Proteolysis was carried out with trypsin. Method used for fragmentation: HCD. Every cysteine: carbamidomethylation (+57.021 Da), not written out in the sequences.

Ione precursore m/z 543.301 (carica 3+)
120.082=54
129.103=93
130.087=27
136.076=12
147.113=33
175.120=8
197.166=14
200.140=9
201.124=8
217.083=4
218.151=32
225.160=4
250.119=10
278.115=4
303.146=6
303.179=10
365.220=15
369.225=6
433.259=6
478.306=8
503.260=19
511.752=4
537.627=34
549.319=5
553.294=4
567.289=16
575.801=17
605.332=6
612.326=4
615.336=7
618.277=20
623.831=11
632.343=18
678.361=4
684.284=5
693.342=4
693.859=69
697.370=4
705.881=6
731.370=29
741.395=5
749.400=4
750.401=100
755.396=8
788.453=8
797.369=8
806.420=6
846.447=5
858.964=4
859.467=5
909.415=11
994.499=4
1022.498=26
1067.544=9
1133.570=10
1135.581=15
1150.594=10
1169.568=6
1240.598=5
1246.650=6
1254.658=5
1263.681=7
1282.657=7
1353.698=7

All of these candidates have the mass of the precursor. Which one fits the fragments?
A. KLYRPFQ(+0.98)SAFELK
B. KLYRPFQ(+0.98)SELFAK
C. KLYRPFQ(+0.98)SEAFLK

B: KLYRPFQ(+0.98)SELFAK. The b and y ion matches total 6 for A, 14 for B and 9 for C.

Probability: 99%
Ion assignments: Imm-F at 120.082 | y1-18 at 129.103 | y1-17 at 130.087 | Imm-Y at 136.076 | y1 at 147.113 | y2-18 at 200.140 | y2-17 at 201.124 | int(Q(+0.98)S) at 217.083 | y2 at 218.151 | b2-17 at 225.160 | y3 at 365.220 | int(LYR) at 433.259 | y4 at 478.306 | parent-17^3 at 537.627 | b9-17^2 at 567.289 | b9^2 at 575.801 | y10^2 at 612.326 | b10-17^2 at 623.831 | b10^2 at 632.343 | y11^2 at 693.859 | b11-17^2 at 697.370 | b11^2 at 705.881 | b12^2 at 741.395 | y12^2 at 750.401 | b6-17 at 788.453 | y9 at 1067.544 | b9-17 at 1133.570 | b9 at 1150.594 | b10-17 at 1246.650 | b10 at 1263.681